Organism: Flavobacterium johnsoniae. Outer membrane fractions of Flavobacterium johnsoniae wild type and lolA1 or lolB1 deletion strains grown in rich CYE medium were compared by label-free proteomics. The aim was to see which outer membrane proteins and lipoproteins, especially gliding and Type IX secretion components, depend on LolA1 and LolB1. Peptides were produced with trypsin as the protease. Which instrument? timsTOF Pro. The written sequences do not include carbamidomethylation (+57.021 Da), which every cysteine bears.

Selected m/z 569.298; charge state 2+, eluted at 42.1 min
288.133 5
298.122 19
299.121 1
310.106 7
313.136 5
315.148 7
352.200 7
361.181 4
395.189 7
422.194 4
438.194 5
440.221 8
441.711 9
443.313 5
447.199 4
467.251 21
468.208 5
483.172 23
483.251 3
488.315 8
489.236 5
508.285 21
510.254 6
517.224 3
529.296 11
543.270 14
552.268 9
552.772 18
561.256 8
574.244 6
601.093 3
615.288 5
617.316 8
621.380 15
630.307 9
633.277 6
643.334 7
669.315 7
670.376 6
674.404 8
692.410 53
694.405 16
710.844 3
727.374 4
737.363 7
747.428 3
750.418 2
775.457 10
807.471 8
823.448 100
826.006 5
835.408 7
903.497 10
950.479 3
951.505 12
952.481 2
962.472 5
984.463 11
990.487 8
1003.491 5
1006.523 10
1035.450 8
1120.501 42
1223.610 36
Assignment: WQMAIIGYR, very strong, 99%
Mods: none
Formula: C53H80N14O12S
Monoisotopic mass: 1136.5801 Da
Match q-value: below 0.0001
Order taken from the database: I6-R9
Fragment matches: 298.122 -> b2-NH3; 315.148 -> b2; 508.285 -> y4; 517.224 -> b4; 621.380 -> y5; 630.307 -> b5; 692.410 -> y6; 823.448 -> y7; 951.505 -> y8